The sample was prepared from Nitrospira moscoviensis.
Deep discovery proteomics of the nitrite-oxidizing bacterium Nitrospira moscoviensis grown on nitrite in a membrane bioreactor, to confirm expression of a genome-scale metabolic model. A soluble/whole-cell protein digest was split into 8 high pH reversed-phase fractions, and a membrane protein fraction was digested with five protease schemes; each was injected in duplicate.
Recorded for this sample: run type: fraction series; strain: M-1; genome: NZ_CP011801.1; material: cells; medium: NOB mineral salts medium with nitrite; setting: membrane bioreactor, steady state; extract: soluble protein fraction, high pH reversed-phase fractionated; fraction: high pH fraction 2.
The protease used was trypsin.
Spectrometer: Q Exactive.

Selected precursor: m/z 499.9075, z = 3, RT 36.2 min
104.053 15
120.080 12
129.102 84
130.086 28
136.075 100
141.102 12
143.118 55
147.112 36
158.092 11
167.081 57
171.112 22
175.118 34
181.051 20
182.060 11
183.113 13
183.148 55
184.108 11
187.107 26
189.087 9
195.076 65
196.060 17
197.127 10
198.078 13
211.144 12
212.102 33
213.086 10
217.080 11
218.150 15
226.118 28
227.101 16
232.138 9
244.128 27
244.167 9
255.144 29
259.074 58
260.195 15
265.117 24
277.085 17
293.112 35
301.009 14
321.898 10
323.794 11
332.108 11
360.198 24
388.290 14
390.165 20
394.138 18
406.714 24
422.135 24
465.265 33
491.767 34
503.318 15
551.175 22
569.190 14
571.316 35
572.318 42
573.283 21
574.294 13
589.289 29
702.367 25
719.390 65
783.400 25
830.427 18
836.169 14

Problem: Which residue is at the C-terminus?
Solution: Lysine (K)

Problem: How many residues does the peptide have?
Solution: Length: 12 residues.

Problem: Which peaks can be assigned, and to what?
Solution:
* 104.053 = imm M
* 129.102 = y1-H2O
* 130.086 = y1-NH3
* 136.075 = imm Y
* 147.112 = y1
* 213.086 = b2-CH4SO
* 259.074 = b2-H2O
* 260.195 = y2
* 277.085 = b2
* 332.108 = int. SED
* 360.198 = y6²⁺
* 388.290 = y3
* 390.165 = int. YEP
* 422.135 = b3-H2O
* 465.265 = y8²⁺
* 503.318 = y4
* 551.175 = b4-H2O
* 569.190 = b4
* 702.367 = y6-NH3
* 719.390 = y6

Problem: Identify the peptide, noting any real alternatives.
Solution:
1. EM[Oxidation]YEPISEDKLK (secure, 99%)